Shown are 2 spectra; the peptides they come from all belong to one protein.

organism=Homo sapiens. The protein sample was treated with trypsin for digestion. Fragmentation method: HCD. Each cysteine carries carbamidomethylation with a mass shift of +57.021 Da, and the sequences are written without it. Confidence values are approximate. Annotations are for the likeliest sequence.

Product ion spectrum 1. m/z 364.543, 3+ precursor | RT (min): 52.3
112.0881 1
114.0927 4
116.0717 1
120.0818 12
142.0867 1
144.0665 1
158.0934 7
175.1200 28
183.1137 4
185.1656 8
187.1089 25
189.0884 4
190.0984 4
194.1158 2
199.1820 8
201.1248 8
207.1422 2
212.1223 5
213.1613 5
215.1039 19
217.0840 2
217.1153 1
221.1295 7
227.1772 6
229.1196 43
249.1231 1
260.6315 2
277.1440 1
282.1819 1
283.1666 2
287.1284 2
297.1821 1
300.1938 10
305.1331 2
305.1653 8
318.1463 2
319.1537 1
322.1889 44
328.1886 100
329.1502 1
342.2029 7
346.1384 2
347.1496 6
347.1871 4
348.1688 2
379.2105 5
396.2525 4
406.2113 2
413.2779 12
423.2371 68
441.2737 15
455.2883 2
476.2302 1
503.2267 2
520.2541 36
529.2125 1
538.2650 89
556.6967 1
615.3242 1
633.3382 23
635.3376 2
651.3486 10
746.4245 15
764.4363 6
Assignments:
175.1200	y1
322.1889	y2
423.2371	y3
212.1223	y3^2+
538.2650	y4
651.3486	y5
764.4363	y6
229.1196	b2
328.1886	b3
441.2737	b4
158.0934	y1-17
305.1653	y2-17
406.2113	y3-17
520.2541	y4-18
260.6315	y4-18^2+
633.3382	y5-18
746.4245	y6-18
201.1248	a2
300.1938	a3
413.2779	a4
185.1656	int VL-28
187.1089	int DV-28
189.0884	int DT-28
199.1820	int LL-28
213.1613	int VL
215.1039	int DV
217.0840	int DT
221.1295	int TF-28
227.1772	int LL
249.1231	int TF
342.2029	int LLD
112.0881	R-17 immonium
120.0818	F immonium
Shortlist:
  IDVLLDTFR 99%

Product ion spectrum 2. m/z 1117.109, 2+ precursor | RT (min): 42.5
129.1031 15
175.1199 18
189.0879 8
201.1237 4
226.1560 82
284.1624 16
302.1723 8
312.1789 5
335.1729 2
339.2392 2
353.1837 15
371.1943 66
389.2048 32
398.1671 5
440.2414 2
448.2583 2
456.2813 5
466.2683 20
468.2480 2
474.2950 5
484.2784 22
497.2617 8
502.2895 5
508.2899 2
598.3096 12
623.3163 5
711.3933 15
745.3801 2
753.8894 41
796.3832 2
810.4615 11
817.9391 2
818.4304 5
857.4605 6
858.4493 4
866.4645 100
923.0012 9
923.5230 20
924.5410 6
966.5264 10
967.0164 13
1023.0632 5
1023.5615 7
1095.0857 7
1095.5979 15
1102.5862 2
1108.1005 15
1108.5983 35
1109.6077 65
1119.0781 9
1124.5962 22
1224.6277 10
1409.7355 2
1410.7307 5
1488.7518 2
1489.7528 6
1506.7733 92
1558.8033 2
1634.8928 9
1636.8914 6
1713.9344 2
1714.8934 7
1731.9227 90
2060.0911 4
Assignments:
175.1199	y1
312.1789	y2
440.2414	y3
497.2617	y4
598.3096	y5
711.3933	y6
810.4615	y7
1109.6077	y10
1224.6277	y11
1506.7733	y14
753.8894	y14^2+
817.9391	y15^2+
1731.9227	y16
866.4645	y16^2+
923.0012	y17^2+
966.5264	y18^2+
1023.0632	y19^2+
189.0879	b2
302.1723	b3
389.2048	b4
502.2895	b5
1124.5962	b11
1488.7518	y14-18
1489.7528	y14-17
745.3801	y14-17^2+
1714.8934	y16-17
857.4605	y16-18^2+
284.1624	b3-18
371.1943	b4-18
484.2784	b5-18
474.2950	a5
1108.1005	prec-18^2+
1108.5983	prec-17^2+
201.1237	int SI
226.1560	int PK
339.2392	int IPK
398.1671	int PGQD
508.2899	int PKPGQ
623.3163	int PKPGQD
1023.5615	y19^2+ M+1
Shortlist:
  TSISIPKPGQDGEIVITGQHR 99%

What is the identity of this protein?
Activating signal cointegrator 1 complex subunit 1 (ASCC1, Q8N9N2).

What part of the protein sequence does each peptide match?
TSISIPKPGQDGEIVITGQHR (118-138), IDVLLDTFR (148-156).

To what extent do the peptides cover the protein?
The sequence coverage is 30 of 400 residues, equal to 8%.